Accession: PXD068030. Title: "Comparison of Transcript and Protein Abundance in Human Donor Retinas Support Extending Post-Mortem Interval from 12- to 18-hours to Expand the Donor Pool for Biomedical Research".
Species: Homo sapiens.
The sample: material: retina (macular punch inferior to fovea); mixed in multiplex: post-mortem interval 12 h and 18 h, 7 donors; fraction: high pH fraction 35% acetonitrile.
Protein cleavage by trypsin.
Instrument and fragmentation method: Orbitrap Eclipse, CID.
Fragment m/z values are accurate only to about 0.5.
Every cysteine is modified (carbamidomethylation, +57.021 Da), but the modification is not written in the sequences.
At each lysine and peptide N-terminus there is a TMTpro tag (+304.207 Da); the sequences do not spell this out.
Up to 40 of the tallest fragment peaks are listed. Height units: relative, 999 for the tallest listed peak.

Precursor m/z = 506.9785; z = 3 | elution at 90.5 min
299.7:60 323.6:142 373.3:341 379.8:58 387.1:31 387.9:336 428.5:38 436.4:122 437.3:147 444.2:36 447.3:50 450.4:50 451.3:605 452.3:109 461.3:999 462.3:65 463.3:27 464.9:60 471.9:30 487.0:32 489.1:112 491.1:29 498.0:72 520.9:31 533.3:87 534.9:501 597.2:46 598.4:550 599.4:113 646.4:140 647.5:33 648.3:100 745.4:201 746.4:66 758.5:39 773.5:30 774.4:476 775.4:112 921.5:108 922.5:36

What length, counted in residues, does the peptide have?
Residues: 7.

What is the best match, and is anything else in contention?
#1 DLLQFFK | secure

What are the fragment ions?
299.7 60 y2 2+
323.6 142 none
373.3 341 y3 2+
379.8 58 none
387.1 31 none
387.9 336 b4 2+
428.5 38 none
436.4 122 none
437.3 147 y4 2+
444.2 36 none
447.3 50 none
450.4 50 none
451.3 605 y1
452.3 109 y1 isotope
461.3 999 b5 2+
462.3 65 none
463.3 27 none
464.9 60 none
471.9 30 none
487.0 32 none
489.1 112 none
491.1 29 none
498.0 72 none
520.9 31 none
533.3 87 b2
534.9 501 b6 2+
597.2 46 none
598.4 550 y2
599.4 113 y2 isotope
646.4 140 b3
647.5 33 b3 isotope
648.3 100 none
745.4 201 y3
746.4 66 y3 isotope
758.5 39 none
773.5 30 none
774.4 476 b4
775.4 112 b4 isotope
921.5 108 b5
922.5 36 b5 isotope

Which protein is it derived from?
Ubiquitin carboxyl-terminal hydrolase 7 (USP7, Q93009), residues 863 to 869.